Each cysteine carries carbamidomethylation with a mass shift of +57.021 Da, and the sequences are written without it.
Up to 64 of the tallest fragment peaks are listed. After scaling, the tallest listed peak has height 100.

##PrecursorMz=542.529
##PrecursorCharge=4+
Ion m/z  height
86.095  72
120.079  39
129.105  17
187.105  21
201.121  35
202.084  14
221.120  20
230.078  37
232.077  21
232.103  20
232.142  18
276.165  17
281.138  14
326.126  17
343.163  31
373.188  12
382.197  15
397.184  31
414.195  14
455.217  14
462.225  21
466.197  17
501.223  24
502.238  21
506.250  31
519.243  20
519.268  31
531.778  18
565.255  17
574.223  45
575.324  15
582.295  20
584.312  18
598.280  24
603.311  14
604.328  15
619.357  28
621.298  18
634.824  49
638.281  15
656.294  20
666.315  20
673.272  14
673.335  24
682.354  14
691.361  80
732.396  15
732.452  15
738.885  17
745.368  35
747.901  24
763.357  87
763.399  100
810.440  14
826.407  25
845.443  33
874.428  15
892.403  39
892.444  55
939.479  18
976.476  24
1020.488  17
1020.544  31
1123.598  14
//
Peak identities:
| m/z | ion |
|---|---|
| 86.095 | imm(L/I) |
| 120.079 | imm(F) |
| 202.084 | a2 |
| 230.078 | b2 |
| 232.142 | y2 |
| 343.163 | b3 |
| 373.188 | y7-H2O++ |
| 382.197 | y7++ |
| 414.195 | b4 |
| 462.225 | y4 |
| 502.238 | y9-NH3++ |
| 519.243 | y5 |
| 574.223 | b5 |
| 634.824 | y11++ |
| 666.315 | y6 |
| 682.354 | y12-H2O++ |
| 691.361 | y12++ |
| 738.885 | y13-H2O++ |
| 745.368 | y7-H2O |
| 747.901 | y13++ |
| 892.403 | y8 |
Possible peptides:
#1 DNIACVILTFKEPFGTEGR (0.99)
PTMs: only the fixed ones | Molecular formula: C96H151N25O30S | Share of listed intensity explained: 38% | Cleavages seen: 13 of 18 | Source protein: Glucose-6-phosphate 1-dehydrogenase (G6PD, P11413) | Measured neutral mass: 2166.087 Da | Residues the ladder does not order: D1-N2, T9-K11, T16-E17, G18-R19

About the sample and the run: The sample originates from Homo sapiens. Raw data were re-searched with three search engines and a combined score under target-decoy FDR control. Runs are repeated analyses of the same fibroblast line, with no experimental groups. The digestion used trypsin. The data come from TripleTOF 5600.